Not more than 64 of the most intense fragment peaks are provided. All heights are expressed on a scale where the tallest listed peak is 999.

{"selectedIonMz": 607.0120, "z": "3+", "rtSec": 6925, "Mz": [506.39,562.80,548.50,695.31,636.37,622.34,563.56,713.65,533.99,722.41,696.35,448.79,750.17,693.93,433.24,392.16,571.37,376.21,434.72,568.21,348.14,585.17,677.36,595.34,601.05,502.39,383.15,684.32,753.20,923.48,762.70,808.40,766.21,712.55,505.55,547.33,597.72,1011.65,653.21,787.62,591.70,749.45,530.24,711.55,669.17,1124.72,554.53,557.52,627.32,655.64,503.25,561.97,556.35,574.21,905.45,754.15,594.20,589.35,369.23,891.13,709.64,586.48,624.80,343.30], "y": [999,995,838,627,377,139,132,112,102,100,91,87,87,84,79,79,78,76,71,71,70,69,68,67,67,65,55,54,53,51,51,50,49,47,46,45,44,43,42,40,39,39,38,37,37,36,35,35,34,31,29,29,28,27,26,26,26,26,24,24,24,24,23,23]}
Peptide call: (+229.16)-MHITAIDIFN(+0.98)GK(+229.16) - 0.98
Mods: a TMT 6/10/11-plex tag on the N-terminus, deamidation on N10 and a TMT 6/10/11-plex tag on K12
Formula: C77[13C]8H137N17[15N]2O22S
Calculated mass: 1818.0115 Da
Error: +1.4 ppm
Backbone bonds with an ion: 6 of 11
From protein: Eukaryotic translation initiation factor 5A (PAPYR_5314, A0ABQ8UHU4)
Location: 59-70
Species: Paratrimastix pyriformis
Assignments: 376.21 [y1]; 433.24 [y2]; 448.79 [b6 2+]; 506.39 [b7 2+]; 548.50 [y3]; 562.80 [b8 2+]; 636.37 [b9 2+]; 693.93 [b10 2+]; 695.31 [y4]; 696.35 [y4 iso1]; 722.41 [b11 2+]; 808.40 [y5]; 923.48 [y6]; 1011.65 [b7]; 1124.72 [b8]

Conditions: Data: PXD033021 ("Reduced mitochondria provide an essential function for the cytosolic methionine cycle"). Sample organism: Paratrimastix pyriformis. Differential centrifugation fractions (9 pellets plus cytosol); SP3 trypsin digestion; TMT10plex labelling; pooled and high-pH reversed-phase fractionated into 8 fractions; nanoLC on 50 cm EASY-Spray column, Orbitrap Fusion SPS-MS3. Sample details: material: cells; tmt channels: differential centrifugation subcellular fractions (LOPIT). The sample was digested using trypsin. Fragment spectra were generated by CID and measured on Orbitrap Fusion. MS2 resolution: low (0.5 m/z tolerance).